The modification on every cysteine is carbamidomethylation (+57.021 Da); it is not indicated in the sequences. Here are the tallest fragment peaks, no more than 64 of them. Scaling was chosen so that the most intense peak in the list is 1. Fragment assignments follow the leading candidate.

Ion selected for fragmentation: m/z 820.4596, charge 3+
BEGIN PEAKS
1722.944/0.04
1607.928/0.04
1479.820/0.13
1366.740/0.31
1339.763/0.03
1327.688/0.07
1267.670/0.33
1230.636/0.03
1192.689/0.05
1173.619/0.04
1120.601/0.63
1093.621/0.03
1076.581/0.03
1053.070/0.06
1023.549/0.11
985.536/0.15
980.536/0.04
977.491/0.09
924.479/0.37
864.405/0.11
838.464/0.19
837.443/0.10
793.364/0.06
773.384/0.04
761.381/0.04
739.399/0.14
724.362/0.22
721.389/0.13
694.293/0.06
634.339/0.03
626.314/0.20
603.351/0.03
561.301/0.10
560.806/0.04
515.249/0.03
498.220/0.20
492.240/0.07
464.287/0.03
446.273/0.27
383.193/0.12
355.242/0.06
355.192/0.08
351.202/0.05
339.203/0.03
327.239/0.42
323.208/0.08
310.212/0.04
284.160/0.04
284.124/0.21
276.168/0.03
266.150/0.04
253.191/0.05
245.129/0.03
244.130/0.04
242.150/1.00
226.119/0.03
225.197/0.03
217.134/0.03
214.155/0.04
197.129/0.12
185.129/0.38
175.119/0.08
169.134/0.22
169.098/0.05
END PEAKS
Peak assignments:
175.119,y1 +R
276.168,y2 +T
446.273,y4 +AV
561.301,y5 +D
724.362,y6 +Y
837.443,y7 +I
924.479,y8 +S
1023.549,y9 +V
1120.601,y10 +P
560.806,y10++
1267.670,y11 +F
634.339,y11++
1366.740,y12 +V
1479.820,y13 +I
1607.928,y14 +K
1722.944,y15 +D
1053.070,y19++
185.129,b2 +LA
242.150,b3 +G
980.536,b10
1093.621,b11 +I
1192.689,b12 +V
1339.763,b13 +F
214.155,a3
169.098,internal PA
169.134,internal PV-CO
197.129,internal PV
217.134,internal FP-CO
244.130,internal DK
245.129,internal FP
266.150,internal PVS-H2O
284.124,internal PAD
284.160,internal PVS
339.203,internal AGLP
383.193,internal PADV
498.220,internal PADVD
626.314,internal PADVDK
Best candidate: LAGLPADVDKIVFPVSIYDAVTR
Probability correct: 0.99
Modifications: none | Elemental formula: C114H183N27O33 | Theoretical neutral mass: 2458.3472 Da | Error: +4.0 ppm | Share of listed intensity explained: 73% | From protein: TerD family protein (OGH68_16525, A0ABY6IAE5) | Taxon: Streptomyces peucetius | Observed mass: 2458.357 Da | Cleavage: one end was not made by the enzyme

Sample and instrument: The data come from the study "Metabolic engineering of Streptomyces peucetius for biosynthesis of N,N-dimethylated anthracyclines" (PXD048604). Sample: Streptomyces peucetius subsp. caesius. Enzymatic digestion was performed using trypsin. The measurements used Q Exactive HF as the mass spectrometer and HCD for fragmentation.